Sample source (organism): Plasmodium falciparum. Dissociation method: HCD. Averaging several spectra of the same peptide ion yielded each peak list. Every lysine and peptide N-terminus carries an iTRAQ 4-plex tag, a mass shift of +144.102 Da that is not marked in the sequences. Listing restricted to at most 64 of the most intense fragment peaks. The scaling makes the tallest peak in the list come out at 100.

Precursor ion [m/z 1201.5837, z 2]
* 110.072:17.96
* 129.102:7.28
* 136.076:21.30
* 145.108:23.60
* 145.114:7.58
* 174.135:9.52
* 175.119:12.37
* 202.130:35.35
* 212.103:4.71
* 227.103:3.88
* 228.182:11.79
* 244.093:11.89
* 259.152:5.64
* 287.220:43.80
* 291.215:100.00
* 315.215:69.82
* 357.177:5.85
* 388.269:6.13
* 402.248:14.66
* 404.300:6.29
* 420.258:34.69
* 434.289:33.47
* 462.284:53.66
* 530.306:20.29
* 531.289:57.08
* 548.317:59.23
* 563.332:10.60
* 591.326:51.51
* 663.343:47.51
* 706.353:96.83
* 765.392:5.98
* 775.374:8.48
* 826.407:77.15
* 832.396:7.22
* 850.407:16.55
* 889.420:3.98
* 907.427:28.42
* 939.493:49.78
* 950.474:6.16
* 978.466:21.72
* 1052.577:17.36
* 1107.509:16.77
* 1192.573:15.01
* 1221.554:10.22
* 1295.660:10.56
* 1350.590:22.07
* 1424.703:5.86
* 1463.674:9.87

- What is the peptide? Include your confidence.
  * GIFEDSGGAENEIIYDQEK - 99%

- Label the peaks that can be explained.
  y1 = 291.215, y2 = 420.258, y3 = 548.317, y4 = 663.343, y5 = 826.407, y6 = 939.493, y7 = 1052.577, y9 = 1295.660, y10 = 1424.703, b1 = 202.130, b2 = 315.215, b3 = 462.284, b4 = 591.326, b5 = 706.353, b7 = 850.407, b8 = 907.427, b9 = 978.466, b10 = 1107.509, b11 = 1221.554, b12 = 1350.590, b13 = 1463.674, y2-H2O = 402.248, y3-H2O = 530.306, y3-NH3 = 531.289, b6-H2O = 775.374, b7-H2O = 832.396, b8-H2O = 889.420, a1 = 174.135, a2 = 287.220, a3 = 434.289, a4 = 563.332, a9 = 950.474, parent-H2O^2 = 1192.573, EN internal = 244.093, NEI internal = 357.177, Y immonium = 136.076, cleaved tag = 145.108

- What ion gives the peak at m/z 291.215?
  Peak at m/z 291.215, assigned y1: the last residue (K), charge 1+.